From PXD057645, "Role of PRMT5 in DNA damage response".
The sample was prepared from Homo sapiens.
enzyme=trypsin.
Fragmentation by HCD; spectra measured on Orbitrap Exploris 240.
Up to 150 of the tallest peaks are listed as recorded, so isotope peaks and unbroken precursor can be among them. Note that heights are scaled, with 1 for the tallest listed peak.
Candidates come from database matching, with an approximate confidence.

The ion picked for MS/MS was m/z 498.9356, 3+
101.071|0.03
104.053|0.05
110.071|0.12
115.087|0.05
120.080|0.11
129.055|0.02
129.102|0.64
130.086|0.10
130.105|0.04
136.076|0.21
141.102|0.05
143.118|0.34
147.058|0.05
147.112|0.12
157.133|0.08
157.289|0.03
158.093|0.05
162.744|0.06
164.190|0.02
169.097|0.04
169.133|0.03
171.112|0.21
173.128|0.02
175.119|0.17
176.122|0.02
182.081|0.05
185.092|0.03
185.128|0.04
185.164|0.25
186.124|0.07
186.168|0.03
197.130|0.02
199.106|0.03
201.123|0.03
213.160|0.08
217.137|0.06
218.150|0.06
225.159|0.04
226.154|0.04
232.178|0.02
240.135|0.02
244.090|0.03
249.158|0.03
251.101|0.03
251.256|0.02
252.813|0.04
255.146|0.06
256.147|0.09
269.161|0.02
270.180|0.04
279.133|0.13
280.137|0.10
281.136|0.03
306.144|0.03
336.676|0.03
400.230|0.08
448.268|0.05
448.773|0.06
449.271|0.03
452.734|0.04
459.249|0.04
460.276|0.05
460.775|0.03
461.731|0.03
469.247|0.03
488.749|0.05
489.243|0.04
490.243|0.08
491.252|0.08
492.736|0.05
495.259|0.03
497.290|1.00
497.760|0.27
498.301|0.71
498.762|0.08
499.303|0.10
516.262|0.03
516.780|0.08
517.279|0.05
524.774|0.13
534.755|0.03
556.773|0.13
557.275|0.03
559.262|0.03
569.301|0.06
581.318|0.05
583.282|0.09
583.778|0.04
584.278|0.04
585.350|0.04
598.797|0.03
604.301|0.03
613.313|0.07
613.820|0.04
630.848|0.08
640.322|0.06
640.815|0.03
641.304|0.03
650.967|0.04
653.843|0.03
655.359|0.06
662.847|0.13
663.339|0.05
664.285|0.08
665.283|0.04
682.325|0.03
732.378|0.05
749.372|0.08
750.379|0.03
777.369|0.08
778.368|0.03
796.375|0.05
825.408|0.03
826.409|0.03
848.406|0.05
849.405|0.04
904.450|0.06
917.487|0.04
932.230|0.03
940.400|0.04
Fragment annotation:
147.112	y1
796.375	y6
491.252	y8++
556.773	y9++
613.313	y10++
662.847	y11++
171.112	b2
270.180	b3
129.102	y1-H2O
130.086	y1-NH3
732.378	y6-CH4SO
459.249	y8-CH4SO++
524.774	y9-CH4SO++
581.318	y10-CH4SO++
604.301	y10-H2O++
630.848	y11-CH4SO++
653.843	y11-H2O++
143.118	a2
104.053	imm M
130.105	y1-H2O isotope
557.275	y9++ isotope
613.820	y10++ isotope
Proposed sequence: AVVLMGKNTM(+15.99)MRK (fair, 70%); or AVVLMGKNTMM(+15.99)RK (speculative, 30%)
Localization is not certain.
Protein match: Large ribosomal subunit protein uL10 (RPLP0, P05388)
Residues: 51-63